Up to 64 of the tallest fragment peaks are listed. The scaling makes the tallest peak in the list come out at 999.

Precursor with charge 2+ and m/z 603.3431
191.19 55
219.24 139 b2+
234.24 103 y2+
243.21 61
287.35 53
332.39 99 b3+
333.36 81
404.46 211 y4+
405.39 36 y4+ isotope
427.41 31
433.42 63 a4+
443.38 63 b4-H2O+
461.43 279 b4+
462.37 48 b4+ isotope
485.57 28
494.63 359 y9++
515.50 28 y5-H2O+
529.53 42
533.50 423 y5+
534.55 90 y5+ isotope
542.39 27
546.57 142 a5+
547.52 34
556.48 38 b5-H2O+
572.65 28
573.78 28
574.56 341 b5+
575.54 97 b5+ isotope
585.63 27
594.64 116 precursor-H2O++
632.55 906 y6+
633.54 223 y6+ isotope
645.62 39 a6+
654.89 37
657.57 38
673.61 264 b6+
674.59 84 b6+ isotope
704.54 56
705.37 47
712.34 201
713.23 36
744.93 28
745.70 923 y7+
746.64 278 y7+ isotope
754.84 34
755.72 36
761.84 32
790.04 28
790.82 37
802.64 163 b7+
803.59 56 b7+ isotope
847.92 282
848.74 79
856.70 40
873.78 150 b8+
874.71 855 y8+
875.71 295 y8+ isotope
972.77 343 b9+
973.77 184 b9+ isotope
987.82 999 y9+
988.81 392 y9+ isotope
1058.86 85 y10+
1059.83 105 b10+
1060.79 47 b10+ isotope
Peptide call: FALELVEAVSK (99%)
Mods: none
Formula: C56H92N12O17
Calculated mass: 1204.6703 Da
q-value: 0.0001
Order taken from the database: none

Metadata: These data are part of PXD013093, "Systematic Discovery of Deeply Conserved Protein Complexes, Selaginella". The analysed material came from Selaginella moellendorffii. Experimental condition: run type: fraction series; material: green tissue; extract: native protein extract, size exclusion chromatography; fraction: SEC fraction 26. enzyme=trypsin. Spectrometer: Orbitrap Fusion Lumos. Fragments were measured at unit resolution, so match them within 0.5 m/z.